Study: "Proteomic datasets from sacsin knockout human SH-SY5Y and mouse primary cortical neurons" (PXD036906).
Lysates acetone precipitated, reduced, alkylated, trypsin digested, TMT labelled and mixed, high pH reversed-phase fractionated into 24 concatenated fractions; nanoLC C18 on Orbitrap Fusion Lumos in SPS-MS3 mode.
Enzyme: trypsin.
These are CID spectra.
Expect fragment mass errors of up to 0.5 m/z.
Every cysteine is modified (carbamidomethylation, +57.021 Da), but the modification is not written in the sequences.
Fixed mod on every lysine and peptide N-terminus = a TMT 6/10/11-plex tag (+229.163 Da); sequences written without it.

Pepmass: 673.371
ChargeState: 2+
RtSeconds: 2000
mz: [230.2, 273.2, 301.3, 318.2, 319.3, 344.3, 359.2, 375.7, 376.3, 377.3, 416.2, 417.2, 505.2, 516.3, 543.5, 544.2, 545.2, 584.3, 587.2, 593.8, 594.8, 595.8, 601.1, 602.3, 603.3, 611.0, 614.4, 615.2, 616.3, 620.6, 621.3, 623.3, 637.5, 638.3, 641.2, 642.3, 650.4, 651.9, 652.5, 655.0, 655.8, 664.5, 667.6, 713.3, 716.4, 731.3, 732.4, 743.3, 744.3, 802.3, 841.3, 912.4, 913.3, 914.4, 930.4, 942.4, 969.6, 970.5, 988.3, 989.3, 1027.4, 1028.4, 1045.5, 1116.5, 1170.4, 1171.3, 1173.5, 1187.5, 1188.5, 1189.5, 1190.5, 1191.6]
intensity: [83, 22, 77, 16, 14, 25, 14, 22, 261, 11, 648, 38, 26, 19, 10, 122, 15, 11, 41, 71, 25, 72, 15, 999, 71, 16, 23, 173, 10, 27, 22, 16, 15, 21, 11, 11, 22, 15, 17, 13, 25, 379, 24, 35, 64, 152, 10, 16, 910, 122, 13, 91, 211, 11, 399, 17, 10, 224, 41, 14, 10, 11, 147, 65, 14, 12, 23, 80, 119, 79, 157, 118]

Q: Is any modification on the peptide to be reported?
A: None to report.

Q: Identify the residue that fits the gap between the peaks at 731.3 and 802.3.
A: The match is alanine (A): gap 71.0, residue mass 71.0.

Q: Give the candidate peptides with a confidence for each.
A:
#1 ADQAEPEK, probability 99%

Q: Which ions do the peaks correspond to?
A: 376.3 y1; 505.2 y2; 602.3 y3; 731.3 y4; 802.3 y5; 930.4 y6; 1045.5 y7; 301.3 b1; 416.2 b2; 544.2 b3; 615.2 b4; 744.3 b5; 970.5 b7; 713.3 y4-18; 912.4 y6-18; 913.3 y6-17; 273.2 a1; 587.2 a4; 664.5 parent-18^2; 377.3 y1 isotope; 417.2 b2 isotope; 545.2 b3 isotope; 603.3 y3 isotope; 616.3 b4 isotope; 732.4 y4 isotope; 914.4 y6-17 isotope